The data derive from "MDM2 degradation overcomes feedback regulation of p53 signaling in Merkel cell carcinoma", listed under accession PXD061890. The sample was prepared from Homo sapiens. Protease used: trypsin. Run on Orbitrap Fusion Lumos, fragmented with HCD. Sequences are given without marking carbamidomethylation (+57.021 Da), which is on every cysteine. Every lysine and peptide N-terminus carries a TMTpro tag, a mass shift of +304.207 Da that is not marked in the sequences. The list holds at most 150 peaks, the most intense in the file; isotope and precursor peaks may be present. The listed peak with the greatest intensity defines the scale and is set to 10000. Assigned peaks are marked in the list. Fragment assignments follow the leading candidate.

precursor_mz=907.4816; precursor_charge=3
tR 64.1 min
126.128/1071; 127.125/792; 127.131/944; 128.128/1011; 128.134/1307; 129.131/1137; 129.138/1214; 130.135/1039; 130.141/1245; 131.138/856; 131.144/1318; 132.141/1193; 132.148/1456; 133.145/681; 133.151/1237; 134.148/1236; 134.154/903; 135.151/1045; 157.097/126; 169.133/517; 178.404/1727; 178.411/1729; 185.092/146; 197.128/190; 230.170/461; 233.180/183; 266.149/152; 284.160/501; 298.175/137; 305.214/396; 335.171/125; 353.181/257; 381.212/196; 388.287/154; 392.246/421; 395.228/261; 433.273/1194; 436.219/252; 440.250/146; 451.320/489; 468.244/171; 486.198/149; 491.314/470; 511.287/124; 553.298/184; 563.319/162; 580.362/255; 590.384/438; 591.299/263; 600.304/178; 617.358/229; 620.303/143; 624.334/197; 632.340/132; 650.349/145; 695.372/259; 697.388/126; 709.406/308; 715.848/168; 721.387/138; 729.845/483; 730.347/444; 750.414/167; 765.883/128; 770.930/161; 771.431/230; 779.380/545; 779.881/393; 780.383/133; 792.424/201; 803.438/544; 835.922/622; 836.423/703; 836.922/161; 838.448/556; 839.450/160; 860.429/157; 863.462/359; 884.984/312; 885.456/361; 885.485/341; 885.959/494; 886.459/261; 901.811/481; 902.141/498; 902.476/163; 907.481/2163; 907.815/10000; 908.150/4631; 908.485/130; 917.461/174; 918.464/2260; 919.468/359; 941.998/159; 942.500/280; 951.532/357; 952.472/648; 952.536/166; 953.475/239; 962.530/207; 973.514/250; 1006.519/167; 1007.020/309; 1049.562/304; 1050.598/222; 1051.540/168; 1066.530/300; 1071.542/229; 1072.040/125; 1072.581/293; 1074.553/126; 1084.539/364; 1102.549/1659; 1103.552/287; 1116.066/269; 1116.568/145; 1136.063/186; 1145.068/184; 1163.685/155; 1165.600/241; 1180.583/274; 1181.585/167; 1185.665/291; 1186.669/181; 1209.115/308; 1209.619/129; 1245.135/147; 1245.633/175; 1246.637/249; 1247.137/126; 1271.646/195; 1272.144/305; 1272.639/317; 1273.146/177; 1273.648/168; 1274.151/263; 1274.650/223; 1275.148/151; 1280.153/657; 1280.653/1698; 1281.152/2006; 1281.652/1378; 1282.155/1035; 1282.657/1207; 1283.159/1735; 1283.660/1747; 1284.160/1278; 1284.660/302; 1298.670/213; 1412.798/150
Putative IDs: no peptide assigned